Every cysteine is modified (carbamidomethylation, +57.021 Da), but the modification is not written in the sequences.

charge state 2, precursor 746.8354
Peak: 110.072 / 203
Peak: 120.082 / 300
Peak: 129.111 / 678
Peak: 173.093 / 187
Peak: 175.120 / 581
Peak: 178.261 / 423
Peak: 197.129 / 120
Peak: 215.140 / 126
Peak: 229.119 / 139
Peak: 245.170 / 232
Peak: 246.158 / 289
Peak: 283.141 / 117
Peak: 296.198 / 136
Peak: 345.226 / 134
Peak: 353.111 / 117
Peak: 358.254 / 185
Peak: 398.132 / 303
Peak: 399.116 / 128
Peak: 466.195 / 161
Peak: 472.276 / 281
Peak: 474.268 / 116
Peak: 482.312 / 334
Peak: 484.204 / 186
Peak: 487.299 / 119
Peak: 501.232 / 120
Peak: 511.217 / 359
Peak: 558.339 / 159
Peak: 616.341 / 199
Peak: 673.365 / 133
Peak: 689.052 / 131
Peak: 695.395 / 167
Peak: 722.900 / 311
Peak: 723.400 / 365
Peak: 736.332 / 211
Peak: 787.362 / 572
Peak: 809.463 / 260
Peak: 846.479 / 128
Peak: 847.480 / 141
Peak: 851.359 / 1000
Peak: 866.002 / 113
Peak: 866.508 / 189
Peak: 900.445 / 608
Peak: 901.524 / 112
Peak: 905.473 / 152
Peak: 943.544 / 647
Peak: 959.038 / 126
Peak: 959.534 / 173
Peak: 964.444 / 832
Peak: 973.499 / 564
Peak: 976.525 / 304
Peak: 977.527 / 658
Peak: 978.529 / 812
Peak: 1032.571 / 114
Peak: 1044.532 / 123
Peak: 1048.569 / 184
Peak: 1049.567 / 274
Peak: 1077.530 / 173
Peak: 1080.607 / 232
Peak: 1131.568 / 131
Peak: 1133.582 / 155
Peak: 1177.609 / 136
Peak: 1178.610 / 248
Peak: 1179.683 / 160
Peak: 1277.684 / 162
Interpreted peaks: 851.359 = y7, 964.444 = y8, 900.445 = y8-CH4SO, 175.120 = y1, 787.362 = y7-CH4SO, 511.217 = b5-H2O, 398.132 = b4-H2O, 246.158 = y2, 736.332 = y6, 1077.530 = y9, 345.226 = y3, 399.116 = b4-NH3, 474.268 = y4
What it could be:
1) EGDNLLDM(+15.99)DEVAR	99%
Formula: C59H97N17O26S
Precursor error: +3.4 ppm
Share of listed intensity explained: 31%
Backbone bonds with an ion: 8 of 12
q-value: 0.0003
Protein's organism: Rhizobium etli
Neutral mass: 1491.656 Da
Order not shown by the fragments: E1-N4, M8-D9

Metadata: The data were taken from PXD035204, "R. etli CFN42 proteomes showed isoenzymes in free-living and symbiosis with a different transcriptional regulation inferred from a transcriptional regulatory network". Sample origin: Rhizobium etli CFN 42. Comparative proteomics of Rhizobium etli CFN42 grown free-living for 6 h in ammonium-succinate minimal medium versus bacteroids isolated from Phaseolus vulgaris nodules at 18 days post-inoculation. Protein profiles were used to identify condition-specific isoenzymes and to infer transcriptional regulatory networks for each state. Conditions of this sample: strain: CFN42; material: bacteroids from root nodules; setting: symbiosis with Phaseolus vulgaris; time: 18 days post-inoculation. The proteins underwent trypsin digestion. Acquisition details: instrument LTQ, fragmentation HCD.